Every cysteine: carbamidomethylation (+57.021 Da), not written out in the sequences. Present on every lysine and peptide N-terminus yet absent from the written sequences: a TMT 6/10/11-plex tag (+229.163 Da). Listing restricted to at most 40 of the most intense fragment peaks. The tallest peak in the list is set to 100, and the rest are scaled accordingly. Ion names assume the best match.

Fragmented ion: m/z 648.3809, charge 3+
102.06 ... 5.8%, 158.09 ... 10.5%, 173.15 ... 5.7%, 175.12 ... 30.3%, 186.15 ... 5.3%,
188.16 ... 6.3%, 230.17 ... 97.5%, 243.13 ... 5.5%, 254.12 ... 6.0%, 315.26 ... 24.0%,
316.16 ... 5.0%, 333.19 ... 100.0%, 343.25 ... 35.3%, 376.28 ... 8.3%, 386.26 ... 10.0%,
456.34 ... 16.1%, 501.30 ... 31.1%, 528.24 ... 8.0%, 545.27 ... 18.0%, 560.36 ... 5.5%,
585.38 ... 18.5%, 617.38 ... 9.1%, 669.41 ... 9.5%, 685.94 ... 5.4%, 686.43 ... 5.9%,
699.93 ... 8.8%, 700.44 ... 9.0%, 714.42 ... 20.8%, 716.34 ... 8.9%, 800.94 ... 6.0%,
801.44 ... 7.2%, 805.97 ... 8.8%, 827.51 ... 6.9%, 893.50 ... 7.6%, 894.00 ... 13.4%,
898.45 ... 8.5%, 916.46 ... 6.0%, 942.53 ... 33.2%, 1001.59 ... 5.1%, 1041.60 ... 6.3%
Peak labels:
175.12,y1
333.19,y3
545.27,y5
1001.59,y7
501.30,y7^2
800.94,y12^2
343.25,b1
456.34,b2
585.38,b3
714.42,b4
827.51,b5
942.53,b6
1041.60,b7
699.93,b8^2
805.97,b10^2
158.09,y1-NH3
316.16,y3-NH3
528.24,y5-NH3
315.26,a1
686.43,a4
243.13,internal-IE
669.41,internal-DVKP
102.06,immonium E
230.17,tag ion
700.44,b8^2+i
801.44,y12^2+i
Interpretation: IIEELDVKPDGTR
P(correct): 0.99
Mods: only the fixed ones | Molecular formula: C80[13C]8H149N19[15N]2O27 | Monoisotopic mass: 1942.1141 Da | Error: +3.5 ppm | Backbone bonds with an ion: 10 of 12 | Taxon: Mus musculus | Measured neutral mass: 1942.121 Da | Stretches of unproven order: P9-D10, G11-T12
Looks chimeric with: DAGEGGLSLAVEGPSK, charge 3, m/z 649.03; its peaks: y1 376.28, y3 560.36, y4 617.38, b6 716.34, b8 916.46

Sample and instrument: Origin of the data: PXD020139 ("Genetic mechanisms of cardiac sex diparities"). Biological source: Mus musculus. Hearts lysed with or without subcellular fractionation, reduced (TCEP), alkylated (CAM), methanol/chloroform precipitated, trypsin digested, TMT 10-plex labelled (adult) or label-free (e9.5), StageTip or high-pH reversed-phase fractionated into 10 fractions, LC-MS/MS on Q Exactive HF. Protease used: trypsin. Instrument = Q Exactive HF; fragmentation = HCD.